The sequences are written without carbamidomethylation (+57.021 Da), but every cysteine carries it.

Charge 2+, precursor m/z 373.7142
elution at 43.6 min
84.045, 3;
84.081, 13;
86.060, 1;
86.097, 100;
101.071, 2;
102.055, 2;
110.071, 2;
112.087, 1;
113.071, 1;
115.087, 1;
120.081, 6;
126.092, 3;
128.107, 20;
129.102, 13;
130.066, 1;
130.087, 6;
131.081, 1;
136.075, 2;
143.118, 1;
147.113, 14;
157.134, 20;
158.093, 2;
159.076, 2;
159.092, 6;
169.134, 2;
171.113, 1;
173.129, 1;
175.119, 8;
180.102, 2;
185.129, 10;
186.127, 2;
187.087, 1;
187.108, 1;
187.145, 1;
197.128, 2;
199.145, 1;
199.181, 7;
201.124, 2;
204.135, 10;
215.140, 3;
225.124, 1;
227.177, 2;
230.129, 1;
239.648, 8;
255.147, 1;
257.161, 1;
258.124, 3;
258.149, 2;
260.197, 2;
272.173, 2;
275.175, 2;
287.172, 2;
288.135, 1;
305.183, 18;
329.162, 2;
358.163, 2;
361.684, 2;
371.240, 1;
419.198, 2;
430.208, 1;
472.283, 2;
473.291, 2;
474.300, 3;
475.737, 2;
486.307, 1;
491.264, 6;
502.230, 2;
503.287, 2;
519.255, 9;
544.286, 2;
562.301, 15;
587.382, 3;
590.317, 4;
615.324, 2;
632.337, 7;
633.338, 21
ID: LAAWTGK
P(correct): 99%
Mass error: +2.1 ppm | Matched intensity: 65% | Bond coverage: 6 of 6 | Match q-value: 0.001 | Precursor neutral mass: 745.414 Da
Peak labels: immonium K-17 = 84.08; immonium L/I = 86.10; y1-18 = 129.10; y1-17 = 130.09; int TG-28 = 131.08; y1 = 147.11; a2 = 157.13; int TG = 159.08; immonium W = 159.09; b2 = 185.13; y2-17 = 187.11; y2 = 204.14; int AW-28 = 230.13; int AW = 258.12; y3-18 = 287.17; int WT = 288.14; y3 = 305.18; int AAW = 329.16; int AAWT = 430.21; y4 = 491.26; y5-18 = 544.29; y5 = 562.30; y6-18 = 615.32; y6 = 633.34

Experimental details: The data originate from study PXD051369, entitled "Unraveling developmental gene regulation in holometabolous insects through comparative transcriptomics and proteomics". Sample species: Bombyx mori. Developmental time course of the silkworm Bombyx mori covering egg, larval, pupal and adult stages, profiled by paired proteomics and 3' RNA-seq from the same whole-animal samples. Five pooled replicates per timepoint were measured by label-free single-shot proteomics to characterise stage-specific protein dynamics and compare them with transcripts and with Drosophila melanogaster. The sample: material: whole animal; time: pupa, day 3 post-pupation; stage: pupa. The digest was prepared with trypsin. Tandem mass spectra were obtained on Orbitrap Exploris 480 by means of HCD fragmentation.